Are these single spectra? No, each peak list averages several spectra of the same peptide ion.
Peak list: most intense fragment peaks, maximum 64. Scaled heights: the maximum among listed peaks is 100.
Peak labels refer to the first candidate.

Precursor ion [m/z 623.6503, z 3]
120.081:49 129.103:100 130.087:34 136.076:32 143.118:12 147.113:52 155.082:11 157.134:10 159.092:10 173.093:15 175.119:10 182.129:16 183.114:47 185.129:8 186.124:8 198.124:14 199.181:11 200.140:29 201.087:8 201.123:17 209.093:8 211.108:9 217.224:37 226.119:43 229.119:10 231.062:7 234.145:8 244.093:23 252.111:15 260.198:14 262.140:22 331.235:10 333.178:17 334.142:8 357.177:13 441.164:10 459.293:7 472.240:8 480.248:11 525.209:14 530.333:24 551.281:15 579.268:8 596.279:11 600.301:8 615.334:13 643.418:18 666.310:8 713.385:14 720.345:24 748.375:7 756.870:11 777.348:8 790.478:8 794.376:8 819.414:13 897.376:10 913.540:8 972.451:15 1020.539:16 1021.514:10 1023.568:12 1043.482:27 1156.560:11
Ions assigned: 129.103: y1-18, 147.113: y1, 120.081: F immonium, 130.087: y1-17, 1043.482: y10, 262.140: y2, 201.123: a2, 333.178: y3, 972.451: y9, 551.281: y5, 713.385: b6, 357.177: internal DQL, 756.870: y14^2, 1156.560: y11, 480.248: y4, 229.119: b2, 211.108: b2-18, 472.240: b4, 600.301: b5, 334.142: internal FAD
Peptide candidates: {"LDKDQLIAGVQDAFADK plus a sodium ion in place of a proton (+21.982 Da), site not determined": "secure"}

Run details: Sample organism: Escherichia coli. Peptides were fragmented with HCD.